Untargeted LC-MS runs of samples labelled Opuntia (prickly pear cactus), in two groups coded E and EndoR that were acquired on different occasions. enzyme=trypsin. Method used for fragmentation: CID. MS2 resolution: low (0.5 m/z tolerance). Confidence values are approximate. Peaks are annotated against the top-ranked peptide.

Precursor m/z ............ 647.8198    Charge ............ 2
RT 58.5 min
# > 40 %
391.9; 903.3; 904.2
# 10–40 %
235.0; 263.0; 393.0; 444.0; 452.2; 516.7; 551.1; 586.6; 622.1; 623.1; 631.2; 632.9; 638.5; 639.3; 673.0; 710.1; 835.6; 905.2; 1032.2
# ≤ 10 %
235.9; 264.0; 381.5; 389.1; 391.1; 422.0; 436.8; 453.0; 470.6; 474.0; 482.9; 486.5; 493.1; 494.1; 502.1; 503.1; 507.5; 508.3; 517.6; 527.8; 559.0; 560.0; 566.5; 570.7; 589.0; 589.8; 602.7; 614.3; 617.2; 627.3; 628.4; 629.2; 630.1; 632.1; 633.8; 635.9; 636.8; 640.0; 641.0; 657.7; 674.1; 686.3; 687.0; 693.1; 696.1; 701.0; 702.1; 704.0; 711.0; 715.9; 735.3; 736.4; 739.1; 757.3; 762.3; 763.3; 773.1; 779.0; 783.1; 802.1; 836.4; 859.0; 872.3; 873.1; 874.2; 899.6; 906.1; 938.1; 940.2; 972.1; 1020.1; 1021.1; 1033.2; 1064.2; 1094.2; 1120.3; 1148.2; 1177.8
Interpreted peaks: {"a2": 235.0, "b2": 263.0, "b3": 391.9, "b3 iso1": 393.0, "y3": 422.0, "y8²⁺": 452.2, "y4": 493.1, "y4 iso1": 494.1, "y9²⁺": 516.7, "b5": 560.0, "y5": 622.1, "y5 iso1": 623.1, "p-H2O²⁺": 638.5, "b6": 673.0, "b6 iso1": 674.1, "b7": 802.1, "y8": 903.3, "y8 iso1": 904.2, "y9": 1032.2, "y9 iso1": 1033.2, "b10": 1148.2}
Plausible peptides:
1) DFEPAIEAFQK (confidence 0.99)
Modified residues: none | Molecular formula: C60H87N13O19 | Theoretical neutral mass: 1293.6241 Da | Explained intensity: 51% | Bond coverage: 7 of 10 | Precursor neutral mass: 1293.625 Da | Residues the ladder does not order: D1-F2, P4-A5, F9-Q10